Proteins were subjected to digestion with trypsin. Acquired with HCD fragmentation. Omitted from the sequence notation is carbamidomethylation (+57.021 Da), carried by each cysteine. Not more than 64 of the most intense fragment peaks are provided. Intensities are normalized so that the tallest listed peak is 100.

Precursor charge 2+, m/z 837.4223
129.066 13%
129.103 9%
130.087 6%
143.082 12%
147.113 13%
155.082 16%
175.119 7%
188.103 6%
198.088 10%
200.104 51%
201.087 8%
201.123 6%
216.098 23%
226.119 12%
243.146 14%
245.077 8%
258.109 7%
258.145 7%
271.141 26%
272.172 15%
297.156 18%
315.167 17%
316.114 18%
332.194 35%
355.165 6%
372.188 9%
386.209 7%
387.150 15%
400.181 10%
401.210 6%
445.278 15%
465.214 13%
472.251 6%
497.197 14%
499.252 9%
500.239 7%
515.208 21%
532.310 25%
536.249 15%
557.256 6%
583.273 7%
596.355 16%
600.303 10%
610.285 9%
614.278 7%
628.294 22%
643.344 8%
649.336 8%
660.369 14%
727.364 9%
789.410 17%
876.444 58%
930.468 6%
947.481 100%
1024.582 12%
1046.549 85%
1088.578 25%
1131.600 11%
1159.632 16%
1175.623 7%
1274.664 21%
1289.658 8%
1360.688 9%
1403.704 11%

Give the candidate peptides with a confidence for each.
GAAAEDIVASEQSLGQK 99%

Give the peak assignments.
y(1) 147.113
y(3) 332.194
y(4) 445.278
y(5) 532.310
y(6) 660.369
y(7) 789.410
y(8) 876.444
y(9) 947.481
y(10) 1046.549
y(11) 1159.632
y(12) 1274.664
y(13) 1403.704
b(2) 129.066
b(3) 200.104
b(4) 271.141
b(5) 400.181
b(6) 515.208
b(7) 628.294
b(8) 727.364
y(1)-H2O 129.103
y(1)-NH3 130.087
y(2)-NH3 258.145
y(3)-NH3 315.167
y(6)-NH3 643.344
b(6)-H2O 497.197
b(7)-H2O 610.285
a(4) 243.146
a(5) 372.188
a(7) 600.303
int(AA) 143.082
int(QS-CO) 188.103
int(QS-H2O) 198.088
int(AE) 201.087
int(SL) 201.123
int(QS) 216.098
int(ED) 245.077
int(EQ) 258.109
int(AED) 316.114
int(AAED) 387.150